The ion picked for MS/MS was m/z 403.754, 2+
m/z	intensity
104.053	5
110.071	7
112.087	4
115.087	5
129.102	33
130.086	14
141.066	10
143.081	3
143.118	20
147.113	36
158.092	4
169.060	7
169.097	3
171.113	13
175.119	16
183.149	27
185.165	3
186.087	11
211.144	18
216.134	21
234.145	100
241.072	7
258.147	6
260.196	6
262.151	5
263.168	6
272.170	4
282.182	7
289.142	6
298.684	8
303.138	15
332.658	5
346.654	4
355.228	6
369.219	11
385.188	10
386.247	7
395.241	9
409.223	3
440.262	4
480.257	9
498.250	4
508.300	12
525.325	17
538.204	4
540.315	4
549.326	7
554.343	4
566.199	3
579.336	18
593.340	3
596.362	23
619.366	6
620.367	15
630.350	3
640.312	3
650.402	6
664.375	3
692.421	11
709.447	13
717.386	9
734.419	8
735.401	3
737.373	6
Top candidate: PLAPRPR
Confidence: 95%
Formula: C36H63N13O8; Monoisotopic mass: 805.4923 Da; Backbone bonds with an ion: 5 of 6; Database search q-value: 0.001; Neutral mass: 805.493 Da; Order not shown by the fragments: P4-R5
What each peak is: 112.09 Imm-R-NH3 | 158.09 y1-NH3 | 175.12 y1 | 183.15 a2 | 211.14 b2 | 263.17 y4++ | 272.17 y2 | 282.18 b3 | 298.68 y5++ | 355.23 y6++ | 395.24 precursor-NH3++ | 508.30 y4-NH3 | 525.33 y4 | 579.34 y5-NH3 | 596.36 y5 | 692.42 y6-NH3 | 709.45 y6

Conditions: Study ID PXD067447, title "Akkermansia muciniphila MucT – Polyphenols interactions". Species sampled: Akkermansia muciniphila ATCC BAA-835. Recorded for this sample: strain: MucT (ATCC BAA-835); material: cells; medium: basal medium; treatment: vehicle control; time: 12 h. The proteins had been digested by trypsin. The instrument in this experiment was Orbitrap Exploris 480; ions were fragmented by HCD.